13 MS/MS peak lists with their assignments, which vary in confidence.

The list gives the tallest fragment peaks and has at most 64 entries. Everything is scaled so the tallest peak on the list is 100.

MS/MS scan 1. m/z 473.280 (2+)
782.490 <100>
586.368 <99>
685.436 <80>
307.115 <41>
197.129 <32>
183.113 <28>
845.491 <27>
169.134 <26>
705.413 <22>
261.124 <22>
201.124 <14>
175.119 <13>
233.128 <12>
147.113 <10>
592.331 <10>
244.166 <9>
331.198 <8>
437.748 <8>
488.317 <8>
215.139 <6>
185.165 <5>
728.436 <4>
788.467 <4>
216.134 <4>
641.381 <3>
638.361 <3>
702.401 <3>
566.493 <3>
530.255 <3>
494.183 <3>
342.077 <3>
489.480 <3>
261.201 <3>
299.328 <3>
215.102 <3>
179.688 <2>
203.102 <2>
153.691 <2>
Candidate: YPVILNAR (98%)
Backbone bonds with an ion: 3 of 7
Peak assignments: [(169.134, "internal PV-CO"), (175.119, "y1"), (197.129, "internal PV"), (233.128, "a2"), (261.124, "b2"), (685.436, "y6"), (782.490, "y7")]

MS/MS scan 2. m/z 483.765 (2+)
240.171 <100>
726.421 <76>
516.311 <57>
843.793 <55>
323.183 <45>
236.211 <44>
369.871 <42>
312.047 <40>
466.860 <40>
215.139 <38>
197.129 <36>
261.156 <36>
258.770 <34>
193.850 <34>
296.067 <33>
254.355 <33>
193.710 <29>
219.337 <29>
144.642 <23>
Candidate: IFKMWNK (60%)
Peak assignments: [(261.156, "b2")]

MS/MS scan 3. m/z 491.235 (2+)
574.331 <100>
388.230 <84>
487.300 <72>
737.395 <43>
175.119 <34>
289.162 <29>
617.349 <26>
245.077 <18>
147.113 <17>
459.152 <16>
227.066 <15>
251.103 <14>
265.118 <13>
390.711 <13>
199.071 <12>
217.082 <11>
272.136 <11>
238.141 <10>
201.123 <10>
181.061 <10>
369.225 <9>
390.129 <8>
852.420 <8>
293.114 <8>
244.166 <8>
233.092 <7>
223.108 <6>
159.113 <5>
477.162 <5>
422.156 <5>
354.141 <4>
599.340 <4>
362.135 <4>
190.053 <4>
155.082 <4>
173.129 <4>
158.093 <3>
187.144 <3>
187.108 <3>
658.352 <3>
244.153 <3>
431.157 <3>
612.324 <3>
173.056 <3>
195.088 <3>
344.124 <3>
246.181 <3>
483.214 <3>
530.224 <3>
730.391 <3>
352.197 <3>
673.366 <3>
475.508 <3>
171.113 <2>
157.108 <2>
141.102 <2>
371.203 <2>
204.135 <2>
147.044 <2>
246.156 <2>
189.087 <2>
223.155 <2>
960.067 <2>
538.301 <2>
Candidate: EDYSVVNR (99%)
Backbone bonds with an ion: 7 of 7
Peak assignments: [(157.108, "y1-H2O"), (158.093, "y1-NH3"), (159.113, "internal SV-CO"), (175.119, "y1"), (187.108, "internal SV"), (217.082, "a2"), (223.108, "internal YS-CO"), (227.066, "b2-H2O"), (233.092, "internal YS-H2O"), (244.153, "y4++"), (245.077, "b2"), (251.103, "internal YS"), (272.136, "y2-NH3"), (289.162, "y2"), (371.203, "y3-NH3"), (388.230, "y3"), (390.129, "b3-H2O"), (477.162, "b4-H2O"), (487.300, "y4"), (574.331, "y5"), (737.395, "y6"), (852.420, "y7")]

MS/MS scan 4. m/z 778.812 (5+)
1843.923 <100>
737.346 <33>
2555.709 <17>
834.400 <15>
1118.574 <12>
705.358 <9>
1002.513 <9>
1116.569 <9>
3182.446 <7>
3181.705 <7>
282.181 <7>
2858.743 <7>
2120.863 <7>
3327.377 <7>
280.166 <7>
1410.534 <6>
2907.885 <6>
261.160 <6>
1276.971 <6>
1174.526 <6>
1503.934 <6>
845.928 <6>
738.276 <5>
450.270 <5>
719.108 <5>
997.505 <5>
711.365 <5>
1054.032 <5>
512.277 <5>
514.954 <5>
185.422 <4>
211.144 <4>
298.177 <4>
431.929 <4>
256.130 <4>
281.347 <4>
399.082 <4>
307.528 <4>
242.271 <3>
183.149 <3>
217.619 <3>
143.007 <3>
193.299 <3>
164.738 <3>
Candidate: IFPPESSAPAPLALPLSVTSAPTAVNSSAPADKPLSNM[+15.9949]K (60%)
Peak assignments: [(256.130, "internal SAP"), (261.160, "b2"), (280.166, "internal PLS-H2O"), (282.181, "internal APL"), (298.177, "internal PLS"), (450.270, "internal PAPLA"), (705.358, "y6"), (997.505, "b10"), (1116.569, "y10"), (1843.923, "y18")]

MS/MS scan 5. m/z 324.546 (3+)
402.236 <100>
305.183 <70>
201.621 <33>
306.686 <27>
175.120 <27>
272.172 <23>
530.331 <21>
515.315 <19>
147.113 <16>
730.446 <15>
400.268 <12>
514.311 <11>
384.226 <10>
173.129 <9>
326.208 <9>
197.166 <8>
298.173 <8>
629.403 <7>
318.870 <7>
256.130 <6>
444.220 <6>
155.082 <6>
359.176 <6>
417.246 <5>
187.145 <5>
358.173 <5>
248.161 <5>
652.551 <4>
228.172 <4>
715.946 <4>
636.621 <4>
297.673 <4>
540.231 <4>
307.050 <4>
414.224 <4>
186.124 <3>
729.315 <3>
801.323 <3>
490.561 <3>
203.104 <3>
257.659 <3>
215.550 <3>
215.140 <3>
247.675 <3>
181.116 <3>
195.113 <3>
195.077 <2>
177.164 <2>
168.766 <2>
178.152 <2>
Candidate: KLTVKPGTK (99%)
Backbone bonds with an ion: 7 of 8
Peak assignments: [(147.113, "y1"), (155.082, "internal PG"), (187.145, "internal LT-CO"), (201.621, "y4++"), (215.140, "internal LT"), (228.172, "internal VK"), (248.161, "y2"), (256.130, "internal PGT"), (305.183, "y3"), (318.870, "prec-NH3+++"), (326.208, "b3-NH3"), (384.226, "y4-H2O"), (402.236, "y4"), (530.331, "y5"), (629.403, "y6"), (730.446, "y7")]

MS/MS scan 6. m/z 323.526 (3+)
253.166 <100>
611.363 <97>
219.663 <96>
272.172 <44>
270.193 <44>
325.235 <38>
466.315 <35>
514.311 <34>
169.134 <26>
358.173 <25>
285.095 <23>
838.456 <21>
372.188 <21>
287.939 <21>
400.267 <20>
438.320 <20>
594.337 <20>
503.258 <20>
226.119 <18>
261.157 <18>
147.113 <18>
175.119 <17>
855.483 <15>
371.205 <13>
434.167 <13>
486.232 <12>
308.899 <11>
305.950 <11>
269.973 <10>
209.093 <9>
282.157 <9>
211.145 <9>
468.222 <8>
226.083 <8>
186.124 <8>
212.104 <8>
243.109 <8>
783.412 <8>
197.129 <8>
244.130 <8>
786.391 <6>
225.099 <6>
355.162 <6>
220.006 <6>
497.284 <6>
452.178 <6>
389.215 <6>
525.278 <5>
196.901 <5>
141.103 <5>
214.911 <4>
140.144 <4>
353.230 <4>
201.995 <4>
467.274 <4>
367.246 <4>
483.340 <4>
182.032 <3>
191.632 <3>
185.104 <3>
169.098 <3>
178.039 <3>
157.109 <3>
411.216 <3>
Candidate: LRPVNQNK (99%)
Backbone bonds with an ion: 7 of 7
Peak assignments: [(147.113, "y1"), (175.119, "b3-H2O++"), (244.130, "y2-NH3"), (253.166, "b2-NH3"), (261.157, "y2"), (270.193, "b2"), (353.230, "internal RPV"), (367.246, "b3"), (371.205, "y3-H2O"), (372.188, "y3-NH3"), (389.215, "y3"), (438.320, "a4"), (466.315, "b4"), (467.274, "internal RPVN"), (486.232, "y4-NH3"), (503.258, "y4"), (838.456, "y7-NH3"), (855.483, "y7")]

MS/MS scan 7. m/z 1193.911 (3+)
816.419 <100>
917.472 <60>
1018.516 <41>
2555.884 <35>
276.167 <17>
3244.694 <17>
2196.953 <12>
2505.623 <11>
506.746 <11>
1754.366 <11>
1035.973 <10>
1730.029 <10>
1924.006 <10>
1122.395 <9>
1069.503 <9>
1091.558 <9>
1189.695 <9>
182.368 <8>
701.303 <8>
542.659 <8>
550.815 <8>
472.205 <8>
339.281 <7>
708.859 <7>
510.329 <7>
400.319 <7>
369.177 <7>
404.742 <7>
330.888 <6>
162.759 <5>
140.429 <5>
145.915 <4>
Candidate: EINDVAGEIDSVTSSGTAPSTTVSTAATTPGSAIDTR (60%)
Peak assignments: [(276.167, "y2"), (472.205, "b4"), (816.419, "y8"), (917.472, "y9"), (1018.516, "y10")]

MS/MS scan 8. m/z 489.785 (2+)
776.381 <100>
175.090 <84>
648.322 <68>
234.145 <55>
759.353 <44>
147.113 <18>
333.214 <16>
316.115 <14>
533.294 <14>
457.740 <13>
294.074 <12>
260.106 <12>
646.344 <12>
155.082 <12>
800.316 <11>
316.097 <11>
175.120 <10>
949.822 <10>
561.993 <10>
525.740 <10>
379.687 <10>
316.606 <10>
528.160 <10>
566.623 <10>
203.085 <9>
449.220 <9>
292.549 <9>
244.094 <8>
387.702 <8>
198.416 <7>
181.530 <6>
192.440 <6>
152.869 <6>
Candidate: FLQKEVSK (90%)
Backbone bonds with an ion: 3 of 7
Peak assignments: [(147.113, "y1"), (234.145, "y2"), (333.214, "y3"), (646.344, "b5")]

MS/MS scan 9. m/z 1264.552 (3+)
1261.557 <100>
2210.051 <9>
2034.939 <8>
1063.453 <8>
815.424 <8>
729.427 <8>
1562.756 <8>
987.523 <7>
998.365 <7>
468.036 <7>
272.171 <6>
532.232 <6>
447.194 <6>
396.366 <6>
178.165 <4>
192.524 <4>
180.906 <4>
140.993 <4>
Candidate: EDQPEEFTATSGYTQSTIEISSEPTPMDEMSTPR (60%)
Peak assignments: [(272.171, "y2"), (532.232, "y9++"), (1063.453, "y9"), (1261.557, "y11")]

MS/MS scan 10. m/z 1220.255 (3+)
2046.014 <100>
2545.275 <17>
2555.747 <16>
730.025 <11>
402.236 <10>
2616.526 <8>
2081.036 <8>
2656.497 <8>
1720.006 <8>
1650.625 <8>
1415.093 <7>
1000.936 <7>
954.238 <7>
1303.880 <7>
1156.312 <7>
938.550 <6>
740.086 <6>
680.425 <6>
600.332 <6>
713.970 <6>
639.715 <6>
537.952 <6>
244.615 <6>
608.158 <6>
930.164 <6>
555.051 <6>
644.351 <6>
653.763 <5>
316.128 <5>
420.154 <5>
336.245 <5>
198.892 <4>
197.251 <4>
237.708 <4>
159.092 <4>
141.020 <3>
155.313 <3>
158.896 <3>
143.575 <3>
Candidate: VAWEDGDENVGQTVIPAQEEEGIEKPAEVHPTGK (60%)
Peak assignments: [(159.092, "immonium W"), (402.236, "y4"), (644.351, "y12-H2O++"), (2046.014, "y19")]

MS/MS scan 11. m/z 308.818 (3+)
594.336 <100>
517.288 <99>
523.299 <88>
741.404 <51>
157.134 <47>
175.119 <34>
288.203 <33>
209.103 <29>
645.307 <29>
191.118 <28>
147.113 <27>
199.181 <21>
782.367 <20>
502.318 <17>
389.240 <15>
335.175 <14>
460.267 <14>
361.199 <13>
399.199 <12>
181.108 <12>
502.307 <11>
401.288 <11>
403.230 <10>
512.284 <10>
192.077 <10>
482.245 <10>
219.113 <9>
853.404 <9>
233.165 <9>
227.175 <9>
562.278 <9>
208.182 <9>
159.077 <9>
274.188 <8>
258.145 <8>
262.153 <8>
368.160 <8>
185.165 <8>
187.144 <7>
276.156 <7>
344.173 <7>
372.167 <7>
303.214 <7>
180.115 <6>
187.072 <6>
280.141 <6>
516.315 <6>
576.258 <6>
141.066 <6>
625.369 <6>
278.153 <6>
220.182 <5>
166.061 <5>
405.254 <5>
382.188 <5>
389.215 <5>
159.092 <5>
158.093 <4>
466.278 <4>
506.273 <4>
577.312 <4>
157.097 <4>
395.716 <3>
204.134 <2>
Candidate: AAHYFGMK (90%)
Backbone bonds with an ion: 7 of 7
Peak assignments: [(147.113, "y1"), (278.153, "y2"), (280.141, "b3"), (335.175, "y3"), (482.245, "y4"), (645.307, "y5"), (782.367, "y6"), (853.404, "y7")]

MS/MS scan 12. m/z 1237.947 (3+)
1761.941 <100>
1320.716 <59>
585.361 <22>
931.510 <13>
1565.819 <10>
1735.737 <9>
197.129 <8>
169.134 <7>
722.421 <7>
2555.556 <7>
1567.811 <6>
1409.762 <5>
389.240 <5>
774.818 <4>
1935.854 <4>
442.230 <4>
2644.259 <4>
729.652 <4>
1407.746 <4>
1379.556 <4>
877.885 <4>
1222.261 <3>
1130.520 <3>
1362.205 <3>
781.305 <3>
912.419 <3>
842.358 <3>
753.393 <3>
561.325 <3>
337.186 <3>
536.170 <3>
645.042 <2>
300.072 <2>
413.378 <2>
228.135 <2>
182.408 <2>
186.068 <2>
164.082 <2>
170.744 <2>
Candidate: GTGFNQNNGTGSENFGLGVVPVSASPSSVEVHPVLEK (60%)
Peak assignments: [(169.134, "internal VP-CO"), (197.129, "internal VP"), (228.135, "internal GLG"), (389.240, "y3"), (442.230, "internal PVSAS"), (585.361, "y5"), (722.421, "y6"), (1320.716, "y12"), (1407.746, "y13"), (1565.819, "y15"), (1735.737, "b18-NH3"), (1761.941, "y17")]

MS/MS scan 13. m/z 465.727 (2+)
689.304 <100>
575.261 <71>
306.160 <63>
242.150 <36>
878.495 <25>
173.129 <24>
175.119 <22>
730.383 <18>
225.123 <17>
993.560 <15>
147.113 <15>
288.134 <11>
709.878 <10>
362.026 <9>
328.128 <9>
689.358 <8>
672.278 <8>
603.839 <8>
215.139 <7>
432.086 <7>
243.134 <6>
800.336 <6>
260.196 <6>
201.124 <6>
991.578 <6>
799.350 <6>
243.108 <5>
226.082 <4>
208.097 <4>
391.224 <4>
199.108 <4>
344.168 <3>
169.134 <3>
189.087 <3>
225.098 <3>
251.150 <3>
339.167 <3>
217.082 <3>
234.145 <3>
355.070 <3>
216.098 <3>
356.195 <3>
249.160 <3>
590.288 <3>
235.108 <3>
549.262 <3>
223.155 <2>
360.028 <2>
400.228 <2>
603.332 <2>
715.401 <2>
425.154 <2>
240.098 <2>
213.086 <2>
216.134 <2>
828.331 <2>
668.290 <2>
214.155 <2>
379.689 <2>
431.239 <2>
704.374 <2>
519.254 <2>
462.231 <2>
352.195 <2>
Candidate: LQNPGDMR (98%)
Backbone bonds with an ion: 4 of 7
Peak assignments: [(175.119, "y1"), (214.155, "a2"), (225.123, "b2-NH3"), (242.150, "b2"), (243.108, "internal QN"), (288.134, "y5++"), (306.160, "y2"), (339.167, "b3-NH3"), (356.195, "b3"), (575.261, "y5"), (672.278, "y6-NH3"), (689.304, "y6"), (799.350, "y7-H2O"), (800.336, "y7-NH3")]

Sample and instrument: The sample analysed here came from Mus musculus. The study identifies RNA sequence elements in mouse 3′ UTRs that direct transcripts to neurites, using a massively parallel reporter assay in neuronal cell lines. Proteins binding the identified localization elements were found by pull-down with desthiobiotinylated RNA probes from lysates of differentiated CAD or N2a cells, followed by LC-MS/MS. Enzyme: trypsin. Spectra were acquired on Q Exactive HF. The peak lists were processed by MaxQuant, which moves fragments of known charge to their 1+ m/z.